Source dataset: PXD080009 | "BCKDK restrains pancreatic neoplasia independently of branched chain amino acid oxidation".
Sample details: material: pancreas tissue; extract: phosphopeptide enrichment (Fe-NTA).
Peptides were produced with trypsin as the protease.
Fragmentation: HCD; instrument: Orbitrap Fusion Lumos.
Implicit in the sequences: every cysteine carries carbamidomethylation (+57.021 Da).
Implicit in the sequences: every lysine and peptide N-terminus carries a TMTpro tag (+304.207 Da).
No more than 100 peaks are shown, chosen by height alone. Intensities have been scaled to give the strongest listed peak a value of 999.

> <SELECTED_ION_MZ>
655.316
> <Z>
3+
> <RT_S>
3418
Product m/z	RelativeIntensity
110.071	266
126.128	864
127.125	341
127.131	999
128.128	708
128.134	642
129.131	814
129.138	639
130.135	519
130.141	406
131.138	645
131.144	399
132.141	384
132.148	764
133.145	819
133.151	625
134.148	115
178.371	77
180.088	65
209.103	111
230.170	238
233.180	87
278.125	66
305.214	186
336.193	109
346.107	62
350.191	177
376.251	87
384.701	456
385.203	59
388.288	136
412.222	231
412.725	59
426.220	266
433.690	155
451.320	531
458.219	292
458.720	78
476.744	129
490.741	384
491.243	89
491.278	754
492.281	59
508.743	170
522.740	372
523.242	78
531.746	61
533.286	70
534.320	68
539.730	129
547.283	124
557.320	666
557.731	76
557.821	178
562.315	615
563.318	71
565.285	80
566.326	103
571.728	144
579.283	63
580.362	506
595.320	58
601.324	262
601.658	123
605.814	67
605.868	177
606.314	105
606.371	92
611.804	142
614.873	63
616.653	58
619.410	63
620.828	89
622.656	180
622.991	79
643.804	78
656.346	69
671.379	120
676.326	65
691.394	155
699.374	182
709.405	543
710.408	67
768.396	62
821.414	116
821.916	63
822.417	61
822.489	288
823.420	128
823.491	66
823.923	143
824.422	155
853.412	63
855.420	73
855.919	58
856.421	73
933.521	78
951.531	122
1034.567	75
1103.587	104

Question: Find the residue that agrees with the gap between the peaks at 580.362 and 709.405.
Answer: Delta = 129.043; match: glutamate (E) (residue mass 129.043).

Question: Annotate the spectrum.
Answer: 451.320 y_1 +K; 580.362 y_2 +E; 709.405 y_3 +E; 822.489 y_4 +L; 951.531 y_5 +E; 376.251 b_1 +A; 491.278 b_2 +D; 562.315 b_3 +A; 699.374 b_4 +H; 350.191 b_4²⁺; 433.690 b_5²⁺ +S(ph); 571.728 b_7²⁺ +M(ox)E; 691.394 y_3-H2O; 933.521 y_5-H2O; 1034.567 y_6-CH4SO; 768.396 b_5-H3PO4; 384.701 b_5-H3PO4²⁺; 458.219 b_6-H3PO4²⁺; 522.740 b_7-H3PO4²⁺; 579.283 b_8-H3PO4²⁺; 643.804 b_9-H3PO4²⁺; 534.320 a_3; 671.379 a_4; 622.656 parent-H3PO4³⁺; 209.103 int AH; 110.071 H immonium; 305.214 whole tag; 126.128 tag reporter; 127.125 tag reporter; 127.131 tag reporter; 128.128 tag reporter; 128.134 tag reporter; 129.131 tag reporter; 129.138 tag reporter; 130.135 tag reporter; 130.141 tag reporter; 131.138 tag reporter; 131.144 tag reporter; 132.141 tag reporter; 132.148 tag reporter; 133.145 tag reporter; 133.151 tag reporter; 134.148 tag reporter; 385.203 b_5-H3PO4²⁺ iso1; 458.720 b_6-H3PO4²⁺ iso1; 492.281 b_2 iso1; 523.242 b_7-H3PO4²⁺ iso1; 563.318 b_3 iso1; 622.991 parent-H3PO4³⁺ iso1; 710.408 y_3 iso1; 823.491 y_4 iso1

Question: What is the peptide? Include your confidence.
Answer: ADAHS(ph)M(ox)ELEEK - high